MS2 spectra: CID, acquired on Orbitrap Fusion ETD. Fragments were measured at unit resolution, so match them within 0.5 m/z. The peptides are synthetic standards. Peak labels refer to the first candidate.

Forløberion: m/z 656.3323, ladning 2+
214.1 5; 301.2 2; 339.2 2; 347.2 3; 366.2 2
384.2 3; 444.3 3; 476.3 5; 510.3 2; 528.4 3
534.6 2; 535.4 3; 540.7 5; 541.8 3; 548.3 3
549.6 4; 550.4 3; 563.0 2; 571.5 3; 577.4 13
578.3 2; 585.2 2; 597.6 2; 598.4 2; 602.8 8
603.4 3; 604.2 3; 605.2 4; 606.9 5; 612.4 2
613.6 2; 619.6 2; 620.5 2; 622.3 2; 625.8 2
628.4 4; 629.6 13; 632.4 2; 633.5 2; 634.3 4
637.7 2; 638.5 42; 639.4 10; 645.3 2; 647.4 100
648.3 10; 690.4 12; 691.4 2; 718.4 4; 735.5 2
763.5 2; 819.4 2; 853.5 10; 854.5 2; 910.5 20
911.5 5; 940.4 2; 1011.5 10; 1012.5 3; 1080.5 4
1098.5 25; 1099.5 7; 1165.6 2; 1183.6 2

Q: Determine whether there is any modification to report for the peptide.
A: No, none.

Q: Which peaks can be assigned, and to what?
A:
* 347.2 = y3+
* 476.3 = y4+
* 577.4 = y5+
* 690.4 = y6+
* 853.5 = y7+
* 910.5 = y8+
* 1011.5 = y9+
* 1098.5 = y10+
* 606.9 = y11++
* 214.1 = b2+
* 301.2 = b3+
* 622.3 = b6+
* 1165.6 = b11+
* 1080.5 = y10-H2O+
* 384.2 = b4-H2O+
* 604.2 = b6-H2O+
* 605.2 = b6-NH3+
* 718.4 = b7-NH3+
* 819.4 = b8-NH3+
* 647.4 = precursor-H2O++
* 578.3 = y5+ 13C
* 691.4 = y6+ 13C
* 854.5 = y7+ 13C
* 911.5 = y8+ 13C
* 1012.5 = y9+ 13C
* 1099.5 = y10+ 13C

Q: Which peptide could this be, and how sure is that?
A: VNSTGYLTEAEK, almost certain, 99%

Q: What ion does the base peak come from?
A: m/z 647.4: precursor-H2O++, the whole peptide after loss of water.

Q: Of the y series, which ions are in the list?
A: y3, y4, y5, y6, y7, y8, y9, y10 and y11.